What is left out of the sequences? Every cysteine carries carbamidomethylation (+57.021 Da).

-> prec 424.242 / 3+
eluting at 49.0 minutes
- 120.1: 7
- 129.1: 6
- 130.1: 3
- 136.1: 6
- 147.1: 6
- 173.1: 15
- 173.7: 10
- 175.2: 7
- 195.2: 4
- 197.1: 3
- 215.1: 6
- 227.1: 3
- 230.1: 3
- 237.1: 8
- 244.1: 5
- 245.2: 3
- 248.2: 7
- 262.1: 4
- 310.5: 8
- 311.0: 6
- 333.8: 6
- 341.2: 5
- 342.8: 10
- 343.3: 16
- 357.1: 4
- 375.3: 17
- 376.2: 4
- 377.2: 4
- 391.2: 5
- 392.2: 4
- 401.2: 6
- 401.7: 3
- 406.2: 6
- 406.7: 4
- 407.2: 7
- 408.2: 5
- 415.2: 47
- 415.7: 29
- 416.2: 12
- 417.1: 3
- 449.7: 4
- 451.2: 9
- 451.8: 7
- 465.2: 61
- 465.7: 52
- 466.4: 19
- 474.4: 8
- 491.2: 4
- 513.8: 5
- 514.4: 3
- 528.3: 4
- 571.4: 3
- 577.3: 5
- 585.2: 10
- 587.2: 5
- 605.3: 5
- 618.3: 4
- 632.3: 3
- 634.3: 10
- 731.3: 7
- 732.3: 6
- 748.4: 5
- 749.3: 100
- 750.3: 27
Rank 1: KTLFPPQPQSK
P(correct): 60%
Other contenders: ILLNAGAEINSR (confidence 15%); something unlisted (confidence 25%)
Ion assignments for the leading candidate: y1 at 147.1, y8++ at 465.2, y6++ or b6++ at 342.8, immonium F at 120.1

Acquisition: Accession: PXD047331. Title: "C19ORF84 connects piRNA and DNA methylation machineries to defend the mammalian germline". Organism of origin: Mus musculus. The proteins were cleaved with trypsin. MS instrument: Orbitrap Fusion Lumos | fragmentation: HCD. The fragment scans are low resolution (about ±0.5 m/z).